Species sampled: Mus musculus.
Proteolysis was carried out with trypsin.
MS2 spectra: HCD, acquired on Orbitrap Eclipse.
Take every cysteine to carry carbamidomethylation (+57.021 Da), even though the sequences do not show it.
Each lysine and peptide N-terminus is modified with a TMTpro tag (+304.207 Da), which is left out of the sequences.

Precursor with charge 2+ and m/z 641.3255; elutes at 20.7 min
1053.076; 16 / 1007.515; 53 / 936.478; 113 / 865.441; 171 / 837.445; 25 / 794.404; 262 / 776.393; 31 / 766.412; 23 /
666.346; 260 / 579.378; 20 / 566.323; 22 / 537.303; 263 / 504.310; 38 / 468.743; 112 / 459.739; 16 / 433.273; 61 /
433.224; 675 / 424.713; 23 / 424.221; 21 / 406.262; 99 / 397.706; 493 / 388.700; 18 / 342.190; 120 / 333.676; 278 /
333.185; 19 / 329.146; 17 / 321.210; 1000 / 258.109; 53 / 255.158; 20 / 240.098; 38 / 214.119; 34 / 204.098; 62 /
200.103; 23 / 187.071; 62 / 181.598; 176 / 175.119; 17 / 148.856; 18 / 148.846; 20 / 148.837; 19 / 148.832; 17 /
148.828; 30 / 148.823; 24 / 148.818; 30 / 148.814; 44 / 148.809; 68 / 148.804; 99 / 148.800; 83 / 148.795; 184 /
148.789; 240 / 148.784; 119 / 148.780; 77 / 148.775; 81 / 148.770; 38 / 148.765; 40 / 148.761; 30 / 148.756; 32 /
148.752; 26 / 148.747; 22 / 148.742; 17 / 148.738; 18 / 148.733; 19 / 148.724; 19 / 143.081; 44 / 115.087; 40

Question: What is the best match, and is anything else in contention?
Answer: TMEQAAAAAN
Match confidence: high, 99%

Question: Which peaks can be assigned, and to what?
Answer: 187.071 y2-17; 204.098 y2; 214.119 AAA internal; 258.109 y3-17; 329.146 y4-17; 406.262 b1; 537.303 b2; 666.346 b3; 766.412 a4; 776.393 b4-18; 794.404 b4; 837.445 a5; 865.441 b5; 936.478 b6; 1007.515 b7

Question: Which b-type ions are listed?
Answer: b1, b2, b3, b4, b5, b6 and b7.

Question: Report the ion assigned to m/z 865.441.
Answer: Peak at m/z 865.441, assigned b5: the first 5 residues (TMEQA), charge 1+.